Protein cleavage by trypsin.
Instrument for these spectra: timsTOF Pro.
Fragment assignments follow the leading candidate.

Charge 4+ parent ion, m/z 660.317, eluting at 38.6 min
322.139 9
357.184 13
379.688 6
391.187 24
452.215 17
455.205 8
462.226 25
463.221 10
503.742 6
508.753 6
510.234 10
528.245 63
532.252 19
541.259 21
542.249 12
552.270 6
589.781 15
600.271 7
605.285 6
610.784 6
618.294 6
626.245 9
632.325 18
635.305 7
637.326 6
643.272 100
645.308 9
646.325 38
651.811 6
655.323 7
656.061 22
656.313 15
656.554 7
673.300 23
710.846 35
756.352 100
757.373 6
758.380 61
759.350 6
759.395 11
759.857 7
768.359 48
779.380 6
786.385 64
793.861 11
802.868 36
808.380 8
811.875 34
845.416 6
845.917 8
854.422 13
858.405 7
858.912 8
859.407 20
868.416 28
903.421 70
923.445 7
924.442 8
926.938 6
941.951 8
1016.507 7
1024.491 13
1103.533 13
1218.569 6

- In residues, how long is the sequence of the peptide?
  A total of 23 residues.

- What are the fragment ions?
  391.187 (y3), 528.245 (y4), 643.272 (y5), 322.139 (y5^2), 756.352 (y6), 903.421 (y7), 452.215 (y7^2), 1016.507 (y8), 508.753 (y8^2), 1103.533 (y9), 552.270 (y9^2), 1218.569 (y10), 779.380 (y13^2), 858.405 (y15^2), 926.938 (y16^2), 618.294 (y16^3), 357.184 (b3), 673.300 (b6), 786.385 (b7), 923.445 (b8), 462.226 (b8^2), 1024.491 (b9), 541.259 (b10^2), 589.781 (b11^2), 646.325 (b12^2), 710.846 (b13^2), 768.359 (b14^2), 811.875 (b15^2), 868.416 (b16^2), 941.951 (b17^2), 510.234 (y4-H2O), 626.245 (y5-NH3), 503.742 (b9-H2O^2), 532.252 (b10-H2O^2), 637.326 (b12-H2O^2), 759.350 (b14-H2O^2), 802.868 (b15-H2O^2), 859.407 (b16-H2O^2), 645.308 (a6), 656.061 (parent-NH3^4), 455.205 (internal-PLED), 655.323 (internal-PLEDSL), 656.313 (parent-NH3^4 M+1), 759.857 (b14-H2O^2 M+1), 858.912 (y15^2 M+1), 924.442 (b8 M+1)

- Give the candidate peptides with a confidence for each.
  RAEVC(cam)GIHTGPLEDSLFLDHSER
Certainty: confident, 99%

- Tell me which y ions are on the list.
  y3, y4, y5, y6, y7, y8, y9, y10, y13, y15 and y16.

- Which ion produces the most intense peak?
  At m/z 756.352 the ion is y6, which denotes the last 6 residues (LDHSER), charge 1+.

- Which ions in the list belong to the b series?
  b3, b6, b7, b8, b9, b10, b11, b12, b13, b14, b15, b16 and b17.